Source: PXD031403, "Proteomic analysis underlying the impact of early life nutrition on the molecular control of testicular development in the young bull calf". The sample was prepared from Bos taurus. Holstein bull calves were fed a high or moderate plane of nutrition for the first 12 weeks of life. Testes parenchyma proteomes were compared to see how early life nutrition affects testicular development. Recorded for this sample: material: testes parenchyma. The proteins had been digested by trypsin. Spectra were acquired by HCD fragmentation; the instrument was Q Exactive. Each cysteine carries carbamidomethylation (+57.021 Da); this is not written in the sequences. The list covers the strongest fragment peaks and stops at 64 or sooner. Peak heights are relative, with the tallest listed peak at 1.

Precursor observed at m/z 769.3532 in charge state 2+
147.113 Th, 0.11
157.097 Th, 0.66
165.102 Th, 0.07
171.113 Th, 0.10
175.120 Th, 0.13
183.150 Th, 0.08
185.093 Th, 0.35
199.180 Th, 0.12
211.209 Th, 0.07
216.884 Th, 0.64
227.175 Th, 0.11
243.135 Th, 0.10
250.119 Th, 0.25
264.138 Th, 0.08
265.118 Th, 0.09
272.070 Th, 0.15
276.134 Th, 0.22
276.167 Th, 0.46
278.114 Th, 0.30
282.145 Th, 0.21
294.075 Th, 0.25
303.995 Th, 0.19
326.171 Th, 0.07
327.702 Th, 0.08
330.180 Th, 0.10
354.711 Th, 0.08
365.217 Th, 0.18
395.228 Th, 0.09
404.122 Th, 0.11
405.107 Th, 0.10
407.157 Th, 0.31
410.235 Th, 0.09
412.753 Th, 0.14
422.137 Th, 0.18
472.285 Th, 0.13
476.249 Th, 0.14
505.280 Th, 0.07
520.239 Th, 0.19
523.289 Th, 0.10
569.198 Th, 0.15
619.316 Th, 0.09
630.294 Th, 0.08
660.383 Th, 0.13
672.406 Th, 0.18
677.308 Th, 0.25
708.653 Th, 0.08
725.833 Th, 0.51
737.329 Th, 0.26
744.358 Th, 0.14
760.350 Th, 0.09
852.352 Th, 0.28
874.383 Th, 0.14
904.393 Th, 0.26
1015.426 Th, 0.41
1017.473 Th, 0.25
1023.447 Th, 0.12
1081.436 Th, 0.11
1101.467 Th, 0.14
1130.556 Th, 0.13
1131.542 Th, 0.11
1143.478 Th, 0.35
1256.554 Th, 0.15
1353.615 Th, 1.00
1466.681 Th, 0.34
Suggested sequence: SPPLQYDSCVDTR
Assignment confidence: firm, 99%
Not ruled out: nothing close
Modified residues: only the fixed ones
Species: Bos taurus
Matched peaks: a2 at 157.097, y1 at 175.120, b2 at 185.093, b3-H2O at 264.138, y2 at 276.167, b3 at 282.145, b4 at 395.228, internal-QYD at 407.157, b5-H2O at 505.280, internal-LQYD at 520.239, b5 at 523.289, y11^2 at 677.308, y12^2 at 725.833, y6 at 737.329, precursor-H2O^2 at 760.350, y7 at 852.352, y8 at 1015.426, y9 at 1143.478, y10 at 1256.554, y11 at 1353.615